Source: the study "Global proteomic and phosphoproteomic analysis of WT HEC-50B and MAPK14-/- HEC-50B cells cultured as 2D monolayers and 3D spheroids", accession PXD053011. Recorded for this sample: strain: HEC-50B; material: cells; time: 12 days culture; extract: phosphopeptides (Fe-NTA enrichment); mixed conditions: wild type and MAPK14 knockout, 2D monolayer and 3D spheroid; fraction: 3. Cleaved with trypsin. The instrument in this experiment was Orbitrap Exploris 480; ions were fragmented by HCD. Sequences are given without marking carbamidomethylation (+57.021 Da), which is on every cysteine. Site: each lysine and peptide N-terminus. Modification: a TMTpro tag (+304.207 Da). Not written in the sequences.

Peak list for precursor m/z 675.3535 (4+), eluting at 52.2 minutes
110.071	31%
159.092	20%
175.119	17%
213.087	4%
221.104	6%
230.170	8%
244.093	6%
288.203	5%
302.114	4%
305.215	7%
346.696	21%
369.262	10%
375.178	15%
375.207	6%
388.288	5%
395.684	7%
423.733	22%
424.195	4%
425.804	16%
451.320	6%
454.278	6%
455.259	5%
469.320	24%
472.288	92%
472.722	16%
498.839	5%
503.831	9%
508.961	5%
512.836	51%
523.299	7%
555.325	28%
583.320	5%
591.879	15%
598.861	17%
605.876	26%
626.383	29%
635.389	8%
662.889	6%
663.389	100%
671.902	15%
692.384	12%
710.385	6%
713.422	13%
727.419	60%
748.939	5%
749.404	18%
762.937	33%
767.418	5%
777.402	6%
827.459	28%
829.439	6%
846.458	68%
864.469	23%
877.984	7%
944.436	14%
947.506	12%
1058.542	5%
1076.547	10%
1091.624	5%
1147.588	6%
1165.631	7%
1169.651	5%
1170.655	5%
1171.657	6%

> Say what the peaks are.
[(175.119, "y(1) +R"), (288.203, "y(2) +L"), (472.288, "y(4) +PS"), (395.684, "y(6)²⁺ +HT(+79.97)"), (424.195, "y(7)²⁺ +G"), (944.436, "y(8) +P"), (472.722, "y(8)²⁺"), (369.262, "b(1)²⁺ +K"), (425.804, "b(2)²⁺ +L"), (469.320, "b(3)²⁺ +S"), (512.836, "b(4)²⁺ +S"), (605.876, "b(5)²⁺ +W"), (663.389, "b(6)²⁺ +D"), (727.419, "b(7)²⁺ +Q"), (762.937, "b(8)²⁺ +A"), (827.459, "b(9)²⁺ +E"), (877.984, "b(10)²⁺ +T"), (454.278, "y(4)-H2O"), (455.259, "y(4)-NH3"), (555.325, "y(5)-H3PO4"), (692.384, "y(6)-H3PO4"), (346.696, "y(6)-H3PO4²⁺"), (749.404, "y(7)-H3PO4"), (375.207, "y(7)-H3PO4²⁺"), (846.458, "y(8)-H3PO4"), (423.733, "y(8)-H3PO4²⁺"), (947.506, "y(9)-H3PO4"), (1076.547, "y(10)-H3PO4"), (1147.588, "y(11)-H3PO4"), (503.831, "b(4)-H2O²⁺"), (244.093, "int(DQ)"), (302.114, "int(WD)"), (110.071, "immonium H"), (159.092, "immonium W"), (305.215, "tag ion")]

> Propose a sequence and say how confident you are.
KLSSWDQAETPGHT(+79.97)PSLR
Probability: 99%
Close rivals: none found

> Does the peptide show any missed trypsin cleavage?
1 found, after K1.

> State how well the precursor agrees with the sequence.
From the calculated m/z, 675.3516, an error of +2.8 ppm follows.

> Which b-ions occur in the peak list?
b1, b2, b3, b4, b5, b6, b7, b8, b9 and b10.